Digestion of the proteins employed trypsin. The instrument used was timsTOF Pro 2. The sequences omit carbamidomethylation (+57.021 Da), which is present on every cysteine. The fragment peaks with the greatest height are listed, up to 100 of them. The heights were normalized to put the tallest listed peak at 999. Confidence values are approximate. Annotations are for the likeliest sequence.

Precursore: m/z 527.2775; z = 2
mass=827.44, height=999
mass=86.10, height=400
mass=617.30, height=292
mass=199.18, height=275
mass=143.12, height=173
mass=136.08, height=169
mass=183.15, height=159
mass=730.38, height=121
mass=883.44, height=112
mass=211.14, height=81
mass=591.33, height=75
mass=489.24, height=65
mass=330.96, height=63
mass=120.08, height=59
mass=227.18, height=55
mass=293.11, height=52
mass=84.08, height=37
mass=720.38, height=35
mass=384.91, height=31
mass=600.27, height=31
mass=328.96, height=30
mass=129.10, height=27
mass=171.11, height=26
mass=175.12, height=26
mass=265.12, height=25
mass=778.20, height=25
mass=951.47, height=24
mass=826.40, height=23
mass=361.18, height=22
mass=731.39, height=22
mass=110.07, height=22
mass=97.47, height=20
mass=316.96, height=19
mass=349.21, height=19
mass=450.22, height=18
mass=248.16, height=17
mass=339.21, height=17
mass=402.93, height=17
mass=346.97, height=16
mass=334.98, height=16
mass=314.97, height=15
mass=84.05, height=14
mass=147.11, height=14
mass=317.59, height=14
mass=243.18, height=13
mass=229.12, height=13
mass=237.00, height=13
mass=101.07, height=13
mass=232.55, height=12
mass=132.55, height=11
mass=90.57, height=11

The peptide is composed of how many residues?
9 residues long.

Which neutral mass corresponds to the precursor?
That works out to 1052.540 Da: (m/z − 1.00728) × 2.

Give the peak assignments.
84.05 immonium E-H2O, 84.08 immonium K-NH3, 86.10 immonium L/I, 129.10 y1-H2O, 136.08 immonium Y, 143.12 a2, 147.11 y1, 171.11 b2, 248.16 y2, 349.21 y3, 591.33 y5, 720.38 y6, 883.44 y7

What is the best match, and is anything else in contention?
  GIYEIETTK (confident, 99%)